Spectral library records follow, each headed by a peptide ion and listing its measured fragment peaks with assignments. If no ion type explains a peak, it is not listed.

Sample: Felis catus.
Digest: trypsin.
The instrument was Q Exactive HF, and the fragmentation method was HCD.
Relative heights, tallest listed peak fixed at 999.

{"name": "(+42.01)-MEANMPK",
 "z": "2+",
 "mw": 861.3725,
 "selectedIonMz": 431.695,
 "moz": [70.066, 84.045, 84.082, 87.056, 102.055, 104.053, 129.103, 130.087, 146.064, 147.113, 174.058, 226.156, 244.166, 297.120, 315.130, 560.287, 689.323],
 "y": [999, 254, 306, 89, 283, 664, 542, 255, 532, 700, 228, 98, 613, 158, 153, 49, 70],
 "label": ["imm(P)", "imm(E-H2O)", "imm(K-NH3)", "imm(N)", "imm(E)", "imm(M)", "y1-H2O", "y1-NH3", "a1", "y1", "b1", "y2-H2O", "y2", "internal EAN-H2O", "internal EAN", "y5", "y6"]}
ID confidence: 98%